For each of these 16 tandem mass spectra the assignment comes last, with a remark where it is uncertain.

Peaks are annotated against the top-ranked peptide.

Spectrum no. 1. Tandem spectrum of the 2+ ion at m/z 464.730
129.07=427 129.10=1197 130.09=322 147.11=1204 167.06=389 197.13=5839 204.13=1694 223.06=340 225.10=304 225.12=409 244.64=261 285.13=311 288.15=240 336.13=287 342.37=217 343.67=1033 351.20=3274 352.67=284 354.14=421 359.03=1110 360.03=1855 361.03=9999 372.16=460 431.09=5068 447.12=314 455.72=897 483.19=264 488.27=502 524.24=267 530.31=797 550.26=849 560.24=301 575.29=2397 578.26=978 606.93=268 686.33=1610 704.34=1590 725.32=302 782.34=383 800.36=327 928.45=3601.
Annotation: y1 (147.11), y2 (204.13), y3 (351.20), y4 (488.27), y4^2 (244.64), y5 (575.29), y5^2 (288.15), y6 (704.34), y6^2 (352.67), b2 (225.12), b5 (578.26), b6 (725.32), b7 (782.34), y1-18 (129.10), y1-17 (130.09), y6-18 (686.33), y6-18^2 (343.67), b5-18 (560.24), a2 (197.13), a5 (550.26), p-18^2 (455.72), p (928.45), int SH (225.10), int HF (285.13), int ESH-18 (336.13), int ESH (354.14), int SHF (372.16)
Leading candidate: (pyro)-EIESHFGK
Reliability: 0.65
Also possible: something unlisted (confidence 0.35)
Precursor neutral mass: 927.445 Da

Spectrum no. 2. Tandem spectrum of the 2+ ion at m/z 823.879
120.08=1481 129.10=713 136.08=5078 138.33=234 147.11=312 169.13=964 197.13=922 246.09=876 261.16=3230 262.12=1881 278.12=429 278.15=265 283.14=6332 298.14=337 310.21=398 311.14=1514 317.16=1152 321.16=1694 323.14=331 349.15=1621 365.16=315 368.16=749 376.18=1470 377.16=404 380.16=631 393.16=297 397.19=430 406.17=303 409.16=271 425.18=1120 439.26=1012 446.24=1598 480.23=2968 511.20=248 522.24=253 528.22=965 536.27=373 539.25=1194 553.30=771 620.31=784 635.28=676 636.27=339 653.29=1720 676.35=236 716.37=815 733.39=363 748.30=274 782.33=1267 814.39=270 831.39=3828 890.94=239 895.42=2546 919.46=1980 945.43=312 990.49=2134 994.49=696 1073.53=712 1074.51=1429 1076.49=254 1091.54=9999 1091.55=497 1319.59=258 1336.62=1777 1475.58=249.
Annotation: y1 (147.11), y2 (261.16), y3 (376.18), y4 (539.25), y6 (782.33), y7 (895.42), y9 (1091.54), y12 (1336.62), b2 (311.14), b3 (368.16), b4 (425.18), y1-18 (129.10), y5-17 (636.27), y9-18 (1073.53), y9-17 (1074.51), y12-17 (1319.59), a2 (283.14), a4 (397.19), int PV-28 (169.13), int PV (197.13), int GGM (246.09), int FGG (262.12), int NY (278.12), int PVL (310.21), int FGGM (393.16), int PVLE (439.26), int PVLEN (553.30), F immonium (120.08), Y immonium (136.08)
Leading candidate: YFGGMPVLENYN(deam)NK
Reliability: 0.95
Calculated mass: 1645.7446 Da | Taxon: Trichoplusia ni | Precursor neutral mass: 1645.743 Da | Residues the ladder does not order: Y1-F2, P6-V7, E9-N10

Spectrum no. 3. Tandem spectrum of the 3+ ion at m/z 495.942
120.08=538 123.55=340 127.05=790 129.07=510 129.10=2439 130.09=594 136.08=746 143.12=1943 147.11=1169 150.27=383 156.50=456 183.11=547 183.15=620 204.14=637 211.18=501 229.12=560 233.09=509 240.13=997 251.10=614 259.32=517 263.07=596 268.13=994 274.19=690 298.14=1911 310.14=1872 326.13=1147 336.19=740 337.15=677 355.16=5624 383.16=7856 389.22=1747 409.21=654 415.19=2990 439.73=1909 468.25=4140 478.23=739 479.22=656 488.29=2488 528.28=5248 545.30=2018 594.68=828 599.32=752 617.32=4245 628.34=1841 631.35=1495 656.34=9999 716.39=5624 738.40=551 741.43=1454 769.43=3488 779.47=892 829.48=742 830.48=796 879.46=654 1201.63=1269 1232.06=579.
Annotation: y1 (147.11), y3 (389.22), y4 (488.29), y5 (617.32), y6 (716.39), y7 (829.48), b3 (415.19), b4 (528.28), b5 (656.34), b6 (769.43), y1-18 (129.10), y1-17 (130.09), y5-18 (599.32), a5 (628.34), a6 (741.43), int VE (229.12), y7 M+1 (830.48)
Leading candidate: REEIQIVEVNQK with an M+1 precursor
Reliability: 0.99
Calculated mass: 1483.7995 Da | Taxon: Trichoplusia ni | Precursor neutral mass: 1484.804 Da (M+1 peak) | Residues the ladder does not order: R1-E3, N10-Q11

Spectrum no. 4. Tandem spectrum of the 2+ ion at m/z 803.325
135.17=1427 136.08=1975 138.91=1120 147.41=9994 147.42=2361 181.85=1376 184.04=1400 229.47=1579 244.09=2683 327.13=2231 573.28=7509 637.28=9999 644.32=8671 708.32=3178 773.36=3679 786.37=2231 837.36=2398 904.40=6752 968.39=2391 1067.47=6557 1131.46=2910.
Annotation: y5 (637.28), y6 (708.32), y7 (837.36), y8 (968.39), y9 (1131.46), y5-64 (573.28), y6-64 (644.32), y7-64 (773.36), y8-64 (904.40), y9-64 (1067.47), b3-18 (327.13), Y immonium (136.08)
Leading candidate: ETNEYMEAPSM(ox)MR with an M+1 precursor
Reliability: 0.45
Also possible: ETNEYMEAPSMM(ox)R with an M+1 precursor (confidence 0.45)
Localization is not certain.
Precursor neutral mass: 1604.635 Da (M+1 peak)

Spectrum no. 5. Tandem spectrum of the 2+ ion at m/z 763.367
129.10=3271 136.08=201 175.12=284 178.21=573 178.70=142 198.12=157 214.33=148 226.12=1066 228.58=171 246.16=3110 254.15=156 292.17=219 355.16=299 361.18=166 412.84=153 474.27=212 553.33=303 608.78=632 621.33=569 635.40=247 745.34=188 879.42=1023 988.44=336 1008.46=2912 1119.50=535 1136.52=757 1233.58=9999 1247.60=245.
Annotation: y1 (175.12), y2 (246.16), y3 (361.18), y4 (474.27), y5 (621.33), y7 (879.42), y8 (1008.46), y9 (1136.52), y10 (1233.58), b2 (292.17), y9-17 (1119.50), y10-17^2 (608.78), int PQ-28 (198.12), int PQ (226.12), int PQE (355.16), Y immonium (136.08)
Leading candidate: YKPQEEEFLDAR with an M+1 precursor
Reliability: 0.90
Calculated mass: 1523.7256 Da | Taxon: Trichoplusia ni | Precursor neutral mass: 1524.719 Da (M+1 peak) | Residues the ladder does not order: Y1-K2

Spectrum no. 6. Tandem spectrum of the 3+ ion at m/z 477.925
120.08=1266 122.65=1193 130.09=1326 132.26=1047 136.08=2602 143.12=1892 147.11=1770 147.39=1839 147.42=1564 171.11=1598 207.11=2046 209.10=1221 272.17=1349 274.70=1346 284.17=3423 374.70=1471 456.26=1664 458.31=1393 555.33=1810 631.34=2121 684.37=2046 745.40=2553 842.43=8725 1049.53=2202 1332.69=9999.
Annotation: y1 (147.11), y2 (284.17), y6^2 (374.70), y10^2 (631.34), y11 (1332.69), b2 (171.11), b5 (555.33), b6 (684.37), y1-17 (130.09), a2 (143.12), int ALRN(deam) (456.26), Y immonium (136.08)
Leading candidate: VALRN(deam)ESYTLHK
Reliability: 0.98
Calculated mass: 1430.7518 Da | Precursor neutral mass: 1430.753 Da | Residues the ladder does not order: L3-N5, S7-L10

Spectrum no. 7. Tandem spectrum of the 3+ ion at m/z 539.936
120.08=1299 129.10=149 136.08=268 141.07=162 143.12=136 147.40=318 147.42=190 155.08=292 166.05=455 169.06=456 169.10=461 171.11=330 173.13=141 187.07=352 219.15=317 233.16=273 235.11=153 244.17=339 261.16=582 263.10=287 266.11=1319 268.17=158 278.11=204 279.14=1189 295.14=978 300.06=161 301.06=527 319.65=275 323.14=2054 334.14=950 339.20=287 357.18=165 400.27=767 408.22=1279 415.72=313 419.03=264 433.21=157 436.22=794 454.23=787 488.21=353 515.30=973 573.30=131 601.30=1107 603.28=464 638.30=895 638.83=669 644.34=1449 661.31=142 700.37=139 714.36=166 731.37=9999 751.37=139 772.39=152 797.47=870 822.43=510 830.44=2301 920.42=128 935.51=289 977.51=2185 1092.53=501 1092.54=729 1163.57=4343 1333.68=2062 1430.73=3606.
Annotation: y2 (244.17), y3 (400.27), y4 (515.30), y5 (644.34), y6 (731.37), y7 (830.44), y7^2 (415.72), y8 (977.51), y9 (1092.53), y10 (1163.57), y11^2 (638.83), y12 (1333.68), y13 (1430.73), b2 (187.07), b5 (454.23), y1-18 (129.10), b2-18 (169.06), b3-18 (266.11), b4-18 (323.14), b5-18 (436.22), int GL-28 (143.12), int GP (155.08), int GL (171.11), int DF-28 (235.11), int DF (263.10), int PGL (268.17), int ADF (334.14), int PGLA (339.20), int GLAD (357.18), int SEDR (488.21), int PGLADF (601.30), F immonium (120.08)
Leading candidate: EGPGLADFVSEDRPK with an M+1 precursor
Reliability: 0.99
Calculated mass: 1615.7842 Da | Taxon: Trichoplusia ni | Precursor neutral mass: 1616.786 Da (M+1 peak) | Residues the ladder does not order: E1-G2, P14-K15

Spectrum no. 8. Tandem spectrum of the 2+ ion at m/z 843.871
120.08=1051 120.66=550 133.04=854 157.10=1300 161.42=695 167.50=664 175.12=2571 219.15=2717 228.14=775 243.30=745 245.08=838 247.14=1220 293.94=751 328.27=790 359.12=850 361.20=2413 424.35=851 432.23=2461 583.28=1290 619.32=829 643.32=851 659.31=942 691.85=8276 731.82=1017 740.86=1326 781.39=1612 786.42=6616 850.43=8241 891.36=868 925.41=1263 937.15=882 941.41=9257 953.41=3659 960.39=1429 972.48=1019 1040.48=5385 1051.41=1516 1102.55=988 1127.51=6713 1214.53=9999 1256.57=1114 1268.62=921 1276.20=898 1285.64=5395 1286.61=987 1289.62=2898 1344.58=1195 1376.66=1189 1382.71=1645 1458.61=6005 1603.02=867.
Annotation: y1 (175.12), y2 (361.20), y3 (432.23), y5 (781.39), y6 (941.41), y7 (1040.48), y8 (1127.51), y9 (1214.53), y11 (1458.61), b2 (228.14), b9-17 (1051.41), int DE (245.08), int NDE (359.12), C(cam) immonium (133.04)
Leading candidate: INDESSVC(cam)YWAWR with an M+1 precursor
Reliability: 0.98
Calculated mass: 1684.7304 Da | Taxon: Trichoplusia ni | Precursor neutral mass: 1685.727 Da (M+1 peak) | Residues the ladder does not order: I1-N2, D3-E4, Y9-W10

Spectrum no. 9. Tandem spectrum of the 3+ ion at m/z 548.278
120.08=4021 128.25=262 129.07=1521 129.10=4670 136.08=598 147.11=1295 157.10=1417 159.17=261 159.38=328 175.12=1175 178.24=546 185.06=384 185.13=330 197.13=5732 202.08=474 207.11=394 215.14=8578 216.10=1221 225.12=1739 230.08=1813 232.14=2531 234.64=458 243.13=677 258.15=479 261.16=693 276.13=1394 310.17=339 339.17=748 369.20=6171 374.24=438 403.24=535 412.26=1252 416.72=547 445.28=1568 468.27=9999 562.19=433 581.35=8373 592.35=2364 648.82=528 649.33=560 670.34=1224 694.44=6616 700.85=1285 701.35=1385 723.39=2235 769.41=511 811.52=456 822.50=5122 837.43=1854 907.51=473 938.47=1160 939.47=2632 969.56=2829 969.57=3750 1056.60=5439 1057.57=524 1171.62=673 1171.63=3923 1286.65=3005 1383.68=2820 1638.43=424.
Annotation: y1 (175.12), y2 (232.14), y3 (369.20), y4 (468.27), y4^2 (234.64), y5 (581.35), y6 (694.44), y7 (822.50), y8 (969.56), y9 (1056.60), y10 (1171.62), y11 (1286.65), y12^2 (700.85), b2 (243.13), y7-17^2 (403.24), y12-17 (1383.68), b2-18 (225.12), b3-18 (339.17), a2 (215.14), int ND-28 (202.08), int ND (230.08), int FQ (276.13), F immonium (120.08)
Leading candidate: EINDN(deam)SFQLIVHGR
Reliability: 0.98
Calculated mass: 1641.8111 Da | Taxon: Trichoplusia ni | Precursor neutral mass: 1641.812 Da | Residues the ladder does not order: E1-I2

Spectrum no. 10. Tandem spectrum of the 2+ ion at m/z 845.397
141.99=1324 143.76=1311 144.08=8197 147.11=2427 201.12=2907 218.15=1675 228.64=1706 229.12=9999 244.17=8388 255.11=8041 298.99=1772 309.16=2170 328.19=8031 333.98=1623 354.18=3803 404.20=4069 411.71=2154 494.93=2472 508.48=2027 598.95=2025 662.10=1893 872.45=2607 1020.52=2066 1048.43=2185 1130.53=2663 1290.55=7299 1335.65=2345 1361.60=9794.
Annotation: y1 (147.11), y2 (244.17), y3 (404.20), y7 (872.45), y9 (1130.53), y10 (1290.55), y11 (1361.60), b2 (229.12), b3 (328.19), a2 (201.12)
Leading candidate: IDVAC(cam)EEFAHLC(cam)PK with an M+1 precursor
Reliability: 0.99
Calculated mass: 1687.7698 Da | Taxon: Trichoplusia ni | Precursor neutral mass: 1688.779 Da (M+1 peak) | Residues the ladder does not order: I1-D2, F8-L11

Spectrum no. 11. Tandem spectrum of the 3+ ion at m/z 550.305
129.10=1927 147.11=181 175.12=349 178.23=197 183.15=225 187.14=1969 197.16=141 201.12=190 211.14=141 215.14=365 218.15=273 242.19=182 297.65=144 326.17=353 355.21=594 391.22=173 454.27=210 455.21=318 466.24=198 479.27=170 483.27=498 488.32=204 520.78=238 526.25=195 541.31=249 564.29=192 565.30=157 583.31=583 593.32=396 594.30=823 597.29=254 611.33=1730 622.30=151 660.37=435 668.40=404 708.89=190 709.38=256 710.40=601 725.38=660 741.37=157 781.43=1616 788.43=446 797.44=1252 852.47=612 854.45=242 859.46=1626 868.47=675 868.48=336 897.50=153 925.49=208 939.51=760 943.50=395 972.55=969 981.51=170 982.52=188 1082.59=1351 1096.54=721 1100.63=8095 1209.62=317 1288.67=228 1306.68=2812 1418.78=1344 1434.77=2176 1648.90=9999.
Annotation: y1 (147.11), y2 (218.15), y3 (355.21), y4 (483.27), y5 (611.33), y6 (710.40), y7 (781.43), y7^2 (391.22), y8 (852.47), y9 (981.51), y10 (1096.54), y11 (1209.62), y12 (1306.68), y13 (1434.77), b2 (215.14), b6 (668.40), b7 (797.44), b8 (868.48), b9 (939.51), y1-18 (129.10), y2-17 (201.12), y4-17 (466.24), y5-17 (594.30), y5-17^2 (297.65), y12-18 (1288.67), y13-18^2 (708.89), y13-17^2 (709.38), a2 (187.14), p (1648.90), int PLD (326.17), int KPLD (454.27), int PLDE (455.21), int PLDEA (526.25), int PLDEAA (597.29), y9 M+1 (982.52)
Leading candidate: TIKPLDEAAVQQHAK
Reliability: 0.99
Calculated mass: 1647.8944 Da | Taxon: Trichoplusia ni | Precursor neutral mass: 1647.893 Da | Residues the ladder does not order: T1-I2

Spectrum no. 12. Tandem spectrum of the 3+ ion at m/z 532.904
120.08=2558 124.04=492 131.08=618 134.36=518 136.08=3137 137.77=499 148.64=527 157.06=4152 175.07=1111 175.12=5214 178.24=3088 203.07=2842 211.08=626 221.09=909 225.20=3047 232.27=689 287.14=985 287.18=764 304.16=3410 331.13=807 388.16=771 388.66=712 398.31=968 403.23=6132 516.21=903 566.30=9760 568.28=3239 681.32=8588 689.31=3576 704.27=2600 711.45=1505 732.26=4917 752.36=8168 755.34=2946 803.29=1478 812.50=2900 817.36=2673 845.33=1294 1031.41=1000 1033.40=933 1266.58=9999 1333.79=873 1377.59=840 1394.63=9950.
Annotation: none made
Leading candidate: unknown
Precursor neutral mass: 1595.690 Da

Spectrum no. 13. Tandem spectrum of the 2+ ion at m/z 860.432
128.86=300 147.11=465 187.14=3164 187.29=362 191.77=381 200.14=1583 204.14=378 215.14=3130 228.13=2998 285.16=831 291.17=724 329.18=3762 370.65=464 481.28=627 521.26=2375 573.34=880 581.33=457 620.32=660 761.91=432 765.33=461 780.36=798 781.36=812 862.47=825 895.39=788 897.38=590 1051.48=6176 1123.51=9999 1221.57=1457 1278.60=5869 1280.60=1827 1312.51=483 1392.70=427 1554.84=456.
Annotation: y1 (147.11), y2 (204.14), y3 (291.17), y5 (521.26), y6 (620.32), y7 (780.36), y8 (895.39), y10 (1051.48), y12 (1221.57), y13 (1278.60), b2 (215.14), b3 (329.18), b5-18 (481.28), b6-17 (581.33), a2 (187.14), int LN-28 (200.14), int LN (228.13), int NLG (285.16), y7 M+1 (781.36)
Leading candidate: TLNLGVAGVN(deam)C(cam)VTESGK
Reliability: 0.99
Calculated mass: 1718.8509 Da | Taxon: Trichoplusia ni | Precursor neutral mass: 1718.849 Da | Residues the ladder does not order: T1-L2, V6-A7, G8-V9, T13-E14

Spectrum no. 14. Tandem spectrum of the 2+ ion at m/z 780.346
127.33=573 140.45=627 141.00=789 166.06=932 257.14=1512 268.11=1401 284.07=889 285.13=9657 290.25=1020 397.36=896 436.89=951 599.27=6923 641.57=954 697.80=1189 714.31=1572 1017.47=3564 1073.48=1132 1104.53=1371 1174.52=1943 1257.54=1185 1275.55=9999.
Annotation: y5 (599.27), y6 (714.31), y9 (1073.48), y10 (1174.52), y11 (1275.55), b2 (285.13), y11-18 (1257.54), y12-18^2 (697.80), a2 (257.14)
Leading candidate: FHTTEMVN(deam)SSYSR
Reliability: 0.90
Calculated mass: 1558.6722 Da | Taxon: Trichoplusia ni | Precursor neutral mass: 1558.677 Da | Residues the ladder does not order: F1-H2, E5-V7, S9-R13

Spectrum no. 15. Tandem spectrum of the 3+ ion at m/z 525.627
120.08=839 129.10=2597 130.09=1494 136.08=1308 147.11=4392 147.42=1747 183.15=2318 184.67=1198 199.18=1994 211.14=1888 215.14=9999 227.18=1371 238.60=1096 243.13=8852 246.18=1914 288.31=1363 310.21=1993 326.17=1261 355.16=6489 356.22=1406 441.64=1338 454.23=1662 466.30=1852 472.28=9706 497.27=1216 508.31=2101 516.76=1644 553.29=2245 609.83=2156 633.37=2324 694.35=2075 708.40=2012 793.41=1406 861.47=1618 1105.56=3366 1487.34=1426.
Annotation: y1 (147.11), y2 (246.18), y4 (472.28), y6 (708.40), y9 (1105.56), y9^2 (553.29), y10^2 (609.83), b2 (243.13), b3 (356.22), y1-18 (129.10), y1-17 (130.09), a2 (215.14), int LL-28 (199.18), int LL (227.18), int VPE (326.17), Y immonium (136.08)
Leading candidate: IELLAYYHVPEVK with an M+1 precursor
Reliability: 0.99
Calculated mass: 1572.8552 Da | Precursor neutral mass: 1573.859 Da (M+1 peak) | Residues the ladder does not order: I1-E2, A5-Y7, H8-V9, P10-E11

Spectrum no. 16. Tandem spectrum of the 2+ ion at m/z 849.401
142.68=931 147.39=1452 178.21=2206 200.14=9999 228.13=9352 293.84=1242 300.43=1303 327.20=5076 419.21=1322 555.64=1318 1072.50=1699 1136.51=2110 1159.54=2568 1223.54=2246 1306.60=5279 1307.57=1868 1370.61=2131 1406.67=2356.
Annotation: y10 (1136.51), y11 (1223.54), y12 (1370.61), b2 (228.13), b3 (327.20), y10-64 (1072.50), y11-64 (1159.54), a2 (200.14)
Leading candidate: NIVFSSGAENDM(ox)QIR with an M+1 precursor
Reliability: 0.85
Also possible: something unlisted (confidence 0.15)
Calculated mass: 1695.7886 Da | Taxon: Trichoplusia ni | Precursor neutral mass: 1696.787 Da (M+1 peak) | Residues the ladder does not order: N1-I2, S6-R15

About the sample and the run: Species listed for the study: Spodoptera frugiperda and Trichoplusia ni. Proteolysis: trypsin. Multiply charged fragments may be listed at their singly charged m/z, since the data were charge-deconvoluted.